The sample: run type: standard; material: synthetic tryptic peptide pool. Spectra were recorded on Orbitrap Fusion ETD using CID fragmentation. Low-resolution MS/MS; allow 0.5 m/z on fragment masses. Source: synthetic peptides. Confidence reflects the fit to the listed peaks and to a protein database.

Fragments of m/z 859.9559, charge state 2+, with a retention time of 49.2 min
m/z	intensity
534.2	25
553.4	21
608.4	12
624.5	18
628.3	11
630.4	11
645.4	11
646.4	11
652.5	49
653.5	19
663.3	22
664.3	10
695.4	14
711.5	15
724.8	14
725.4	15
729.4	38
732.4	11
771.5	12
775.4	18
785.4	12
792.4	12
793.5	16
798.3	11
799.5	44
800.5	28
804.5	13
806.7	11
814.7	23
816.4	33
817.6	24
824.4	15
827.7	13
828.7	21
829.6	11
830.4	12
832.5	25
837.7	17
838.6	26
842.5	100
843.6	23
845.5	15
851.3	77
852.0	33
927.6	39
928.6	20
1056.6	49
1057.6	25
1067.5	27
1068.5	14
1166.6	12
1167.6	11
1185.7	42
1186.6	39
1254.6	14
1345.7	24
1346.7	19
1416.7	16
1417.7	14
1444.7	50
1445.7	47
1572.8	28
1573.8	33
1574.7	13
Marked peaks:
y(5): 663.3
y(6) +E: 792.4
y(8) +FQ: 1067.5
y(9) +V: 1166.6
b(4): 553.4
b(5) +V: 652.5
b(6) +F: 799.5
b(7) +Q: 927.6
b(8) +E: 1056.6
b(9) +E: 1185.7
b(10) +C[+57.0215]: 1345.7
b(11) +V: 1444.7
b(12) +Q: 1572.8
y(5)-H2O: 645.4
a(5): 624.5
a(6): 771.5
a(11): 1416.7
y(4) or y(8) 2+: 534.2
precursor-H2O 2+: 851.3
b(5) 13C: 653.5
y(5) 13C: 664.3
b(6) 13C: 800.5
b(7) 13C: 928.6
b(8) 13C: 1057.6
y(8) 13C: 1068.5
y(9) 13C: 1167.6
b(9) 13C: 1186.6
b(10) 13C: 1346.7
b(11) 13C: 1445.7
b(12) 13C: 1573.8
Assignment: [+42.0106]-RLLQVFQEEC[+57.0215]VQK (confidence 50%); other (confidence 50%)
Measured neutral mass: 1717.897 Da